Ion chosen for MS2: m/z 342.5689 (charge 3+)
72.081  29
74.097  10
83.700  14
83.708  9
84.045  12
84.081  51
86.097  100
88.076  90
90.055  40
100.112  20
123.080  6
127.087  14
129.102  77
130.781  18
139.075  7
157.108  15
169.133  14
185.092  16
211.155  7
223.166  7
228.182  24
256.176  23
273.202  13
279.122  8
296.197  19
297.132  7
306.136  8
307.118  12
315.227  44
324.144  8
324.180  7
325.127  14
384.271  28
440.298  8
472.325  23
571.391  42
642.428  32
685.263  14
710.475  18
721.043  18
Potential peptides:
1. RVKAVRILA (99%)
Mods: none | Elemental formula: C46H88N16O10 | Calculated monoisotopic mass: 1024.6869 Da | Precursor error: -2.0 ppm | Bond coverage: 6 of 8 | Taxon: Homo sapiens | Measured neutral mass: 1024.685 Da | Residues the ladder does not order: R1-V2
Peak labels: {"72.081": "immonium V", "84.081": "immonium K-NH3", "86.097": "immonium L/I", "90.055": "y1", "228.182": "a2", "256.176": "b2", "384.271": "b3", "440.298": "int. AVRI", "472.325": "y4", "571.391": "y5", "642.428": "y6", "710.475": "b6"}

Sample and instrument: Sample from Homo sapiens. Sample conditions: material: leukemic blasts; clinical group: acute myeloid leukemia; extract: MHC class I peptides. No protease was added before measurement. Acquired on Q Exactive HF.